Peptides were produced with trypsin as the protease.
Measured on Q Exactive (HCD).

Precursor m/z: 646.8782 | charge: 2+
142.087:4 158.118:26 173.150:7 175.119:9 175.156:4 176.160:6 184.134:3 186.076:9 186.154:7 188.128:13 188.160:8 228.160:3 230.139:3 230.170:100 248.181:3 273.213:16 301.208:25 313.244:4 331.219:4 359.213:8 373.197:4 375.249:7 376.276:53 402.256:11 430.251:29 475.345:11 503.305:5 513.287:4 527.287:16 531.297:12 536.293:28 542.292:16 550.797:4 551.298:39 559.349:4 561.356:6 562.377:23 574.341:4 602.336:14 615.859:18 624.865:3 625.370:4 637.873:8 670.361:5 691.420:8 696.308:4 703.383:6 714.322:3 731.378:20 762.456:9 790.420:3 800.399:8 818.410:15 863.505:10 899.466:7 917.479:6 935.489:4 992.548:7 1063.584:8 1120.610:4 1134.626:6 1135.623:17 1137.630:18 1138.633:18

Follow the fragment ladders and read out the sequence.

The precursor is at m/z 646.8782, its charge is 2+, and its neutral mass is 1291.742 Da.

With water plus a proton (19.018) as the starting point, the y ladder from the C-terminus reads:
y1 376.276: +357.258 = K(+229.16)
y2 475.345: +99.069 = V
y3 562.377: +87.032 = S
y4 691.420: +129.043 = E
y5 762.456: +71.036 = A
y6 863.505: +101.049 = T
y7 992.548: +129.043 = E
From the last y ion to the intact peptide (MH+): 300.20 = A with the terminal +229.16

b series, N-terminal end first, starting from the mass of a proton (1.007):
b1 301.208: +300.201 = A with the terminal +229.16
b2 430.251: +129.043 = E
b3 531.297: +101.046 = T
b4 602.336: +71.039 = A
b5 731.378: +129.042 = E
b6 818.410: +87.032 = S
b7 917.479: +99.069 = V
Last b ion to MH+ minus water: 357.26 = K(+229.16)

Result: (+229.16)-AETAESVK(+229.16), 1291.739 Da (calculated).

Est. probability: 99%
Fragment annotation:
376.276  y1
475.345  y2
562.377  y3
691.420  y4
762.456  y5
863.505  y6
992.548  y7
301.208  b1
430.251  b2
531.297  b3
602.336  b4
731.378  b5
818.410  b6
917.479  b7
513.287  b3-18
800.399  b6-18
899.466  b7-18
273.213  a1
402.256  a2
503.305  a3
574.341  a4
703.383  a5
790.420  a6
637.873  parent-18(2+)
230.170  intact tag